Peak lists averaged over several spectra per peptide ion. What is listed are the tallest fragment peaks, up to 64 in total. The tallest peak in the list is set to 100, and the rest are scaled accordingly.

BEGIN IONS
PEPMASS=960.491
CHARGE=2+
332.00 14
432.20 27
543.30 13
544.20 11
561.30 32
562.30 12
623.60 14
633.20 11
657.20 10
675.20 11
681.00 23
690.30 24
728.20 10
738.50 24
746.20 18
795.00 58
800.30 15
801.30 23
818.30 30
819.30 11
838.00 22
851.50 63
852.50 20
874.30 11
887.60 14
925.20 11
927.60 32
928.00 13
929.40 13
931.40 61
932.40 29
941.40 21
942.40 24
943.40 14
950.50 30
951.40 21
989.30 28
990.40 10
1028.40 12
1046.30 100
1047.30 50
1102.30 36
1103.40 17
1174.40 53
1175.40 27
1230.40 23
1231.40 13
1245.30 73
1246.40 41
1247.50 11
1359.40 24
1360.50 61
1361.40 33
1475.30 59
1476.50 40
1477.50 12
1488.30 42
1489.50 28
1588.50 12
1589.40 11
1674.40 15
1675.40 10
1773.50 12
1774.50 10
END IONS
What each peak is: 432.20 -> y3 +WVK | 561.30 -> y4 +E | 690.30 -> y5 +E | 818.30 -> y6 +Q | 931.40 -> y7 +I | 1046.30 -> y8 +D | 1174.40 -> y9 +K | 1245.30 -> y10 +A | 1360.50 -> y11 +D | 681.00 -> y11^2 | 1475.30 -> y12 +D | 738.50 -> y12^2 | 1588.50 -> y13 +I | 795.00 -> y13^2 | 851.50 -> y14^2 +L | 332.00 -> b3 +AFL | 675.20 -> b6 +IDD | 746.20 -> b7 +A | 874.30 -> b8 +K | 989.30 -> b9 +D | 1102.30 -> b10 +I | 1230.40 -> b11 +Q | 1359.40 -> b12 +E | 1488.30 -> b13 +E | 1674.40 -> b14 +W | 838.00 -> b14^2 | 1773.50 -> b15 +V | 800.30 -> y6-H2O | 1028.40 -> y8-H2O | 657.20 -> b6-H2O | 728.20 -> b7-H2O | 562.30 -> y4 isotope | 819.30 -> y6 isotope | 932.40 -> y7 isotope | 990.40 -> b9 isotope | 1047.30 -> y8 isotope | 1103.40 -> b10 isotope | 1175.40 -> y9 isotope | 1231.40 -> b11 isotope | 1246.40 -> y10 isotope | 1361.40 -> y11 isotope | 1476.50 -> y12 isotope | 1489.50 -> b13 isotope | 1589.40 -> y13 isotope | 1675.40 -> b14 isotope | 1774.50 -> b15 isotope
Candidates, best first:
1) AFLIDDAKDIQEEWVK [0.99]
Chemical formula: C88H134N20O28; Monoisotopic mass: 1918.9676 Da; Share of listed intensity explained: 81%; Protein match: 4-hydroxy-3-methylbut-2-enyl diphosphate reductase (ispH, P62623)

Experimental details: The analysed material came from Escherichia coli. Fragmentation mode: CID. Fragment tolerance: 0.5 m/z.